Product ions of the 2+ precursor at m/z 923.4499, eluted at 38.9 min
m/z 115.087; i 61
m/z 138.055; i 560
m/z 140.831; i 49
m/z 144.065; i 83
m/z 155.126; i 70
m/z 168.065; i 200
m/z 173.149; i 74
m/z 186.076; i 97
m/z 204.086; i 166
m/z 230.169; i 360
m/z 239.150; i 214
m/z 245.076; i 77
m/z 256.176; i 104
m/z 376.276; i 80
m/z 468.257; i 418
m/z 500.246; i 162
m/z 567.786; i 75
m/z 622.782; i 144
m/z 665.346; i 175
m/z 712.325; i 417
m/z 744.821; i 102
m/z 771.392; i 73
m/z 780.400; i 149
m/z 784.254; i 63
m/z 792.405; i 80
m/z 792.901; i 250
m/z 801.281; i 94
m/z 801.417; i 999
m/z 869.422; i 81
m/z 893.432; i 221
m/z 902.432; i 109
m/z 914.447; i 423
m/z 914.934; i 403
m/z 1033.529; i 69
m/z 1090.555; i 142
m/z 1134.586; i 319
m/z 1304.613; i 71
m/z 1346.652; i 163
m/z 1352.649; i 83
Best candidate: EDVRPDTPRDEC(cam)K(tmt)
P(correct): 99%
Modifications: carbamidomethylation on C12 and a TMT 6/10/11-plex tag on K13 | Mass error: -2.0 ppm | Share of listed intensity explained: 61% | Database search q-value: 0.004 | Measured neutral mass: 1844.885 Da
Marked peaks: 230.169 -> whole tag, 245.076 -> b2, 256.176 -> VR internal, 376.276 -> y1, 468.257 -> DVRP internal, 500.246 -> b4, 567.786 -> y7 2+, 665.346 -> y3, 712.325 -> b6, 792.405 -> y11-H2O 2+, 792.901 -> y11-NH3 2+, 801.417 -> y11 2+, 914.447 -> prec-H2O 2+, 914.934 -> prec-NH3 2+, 1033.529 -> y6, 1134.586 -> y7, 1346.652 -> y9

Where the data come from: Sample source (organism): Canis lupus familiaris. The study profiles cerebrospinal fluid proteins in dogs with intervertebral disc herniation and in healthy control dogs, to find disease-related proteins and pathways. Nine affected and six healthy dogs were labelled with TMT 10-plex across two multiplexed experiments, each including a pooled internal standard. Metabolomics was done separately. Conditions of this sample: material: cerebrospinal fluid; multiplexed groups: intervertebral disc herniation and healthy control, with pooled internal standard. Digestion enzyme: trypsin. Instrument of acquisition: Q Exactive Plus.